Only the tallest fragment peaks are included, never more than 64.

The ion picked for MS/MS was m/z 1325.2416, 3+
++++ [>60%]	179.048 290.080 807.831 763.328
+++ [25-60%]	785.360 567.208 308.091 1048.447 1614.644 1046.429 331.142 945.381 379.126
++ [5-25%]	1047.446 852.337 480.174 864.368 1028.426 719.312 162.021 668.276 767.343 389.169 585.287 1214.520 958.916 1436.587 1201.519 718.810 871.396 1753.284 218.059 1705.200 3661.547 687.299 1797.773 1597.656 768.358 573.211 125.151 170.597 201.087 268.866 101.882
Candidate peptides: {"C[Carbamidomethyl]GPGGGSLVC[Carbamidomethyl]TPASC[Carbamidomethyl]GLGEVC[Carbamidomethyl]GLLPSGQHGC[Carbamidomethyl]QPVSTAEC[Carbamidomethyl]": "probable"}
Mods: carbamidomethylation on C1, carbamidomethylation on C10, carbamidomethylation on C15, carbamidomethylation on C21, carbamidomethylation on C31 and carbamidomethylation on C39
Formula: C159H257N49O58S6
Theoretical neutral mass: 3972.6991 Da
Bond coverage: 14 of 38
Source protein: IgGFc-binding protein (FCGBP, Q9Y6R7)
Species: Homo sapiens
Order not fixed by the main ion series: C1-G2, P3-S7, L8-V9, P12-A13, S14-L23, P25-Q32, P33-V34
Fragment assignments:
ion	m/z
y1	179.048
y2	308.091
y3	379.126
y4	480.174
y5	567.208
y7	763.328
y15	1614.644
y15^2	807.831
y16^2	864.368
b2	218.059
b7	573.211
b9	785.360
b10	945.381
b11	1046.429
b13	1214.520
y2-18	290.080
y15-17	1597.656
b8-18	668.276
b9-18	767.343
b11-18	1028.426
internal-AE	201.087
internal-C[Carbamidomethyl]GL	331.142
internal-PVSTAE	585.287

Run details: The sample is from Homo sapiens. Recorded for this sample: material: colorectal tissue, microdissected cells (FFPE); clinical group: adenoma. Fragmentation technique: HCD.